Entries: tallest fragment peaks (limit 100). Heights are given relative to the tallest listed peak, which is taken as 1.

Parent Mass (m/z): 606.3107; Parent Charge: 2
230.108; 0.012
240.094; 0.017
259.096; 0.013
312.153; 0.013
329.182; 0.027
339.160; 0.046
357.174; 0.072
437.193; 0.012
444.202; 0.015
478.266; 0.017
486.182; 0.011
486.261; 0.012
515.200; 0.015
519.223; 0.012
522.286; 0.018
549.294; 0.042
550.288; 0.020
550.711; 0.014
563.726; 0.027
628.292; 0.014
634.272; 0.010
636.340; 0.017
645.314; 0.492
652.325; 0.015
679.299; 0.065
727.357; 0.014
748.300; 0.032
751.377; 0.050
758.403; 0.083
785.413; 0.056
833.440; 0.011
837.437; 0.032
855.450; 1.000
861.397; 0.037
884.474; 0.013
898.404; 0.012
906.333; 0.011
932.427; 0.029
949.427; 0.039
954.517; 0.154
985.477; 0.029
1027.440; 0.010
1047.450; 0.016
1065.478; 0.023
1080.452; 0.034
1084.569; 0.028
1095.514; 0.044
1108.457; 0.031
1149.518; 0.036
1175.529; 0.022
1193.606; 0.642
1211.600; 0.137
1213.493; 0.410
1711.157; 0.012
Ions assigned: 855.45 -> y8, 645.31 -> y6, 954.52 -> y9, 758.40 -> y7, 357.17 -> b3, 339.16 -> b3-H2O, 549.29 -> b5-H2O, 837.44 -> y8-H2O, 329.18 -> a3, 550.29 -> b5-NH3, 240.09 -> b2-H2O, 444.20 -> y4-NH3, 652.33 -> internal PLPSQE, 628.29 -> y6-NH3
Shortlist: {"QEVPLPSQEGK": "90%"}
Modified residues: none
Formula: C52H86N14O19
Theoretical neutral mass: 1210.6194 Da
Cleavages seen: 4 of 10
Protein: NADH:ubiquinone oxidoreductase-like 20kDa subunit domain-containing protein (PDIGIT_LOCUS11695, A0A9W4UM94)
Taxon: Periconia digitata
Residues whose order the peaks leave open: Q1-E2, P6-K11

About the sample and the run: The sample was obtained from Periconia digitata. The sample: strain: Y3 (CNCM I-4278); material: mycelium. The digesting enzyme was trypsin. Note that the instrument was timsTOF Pro.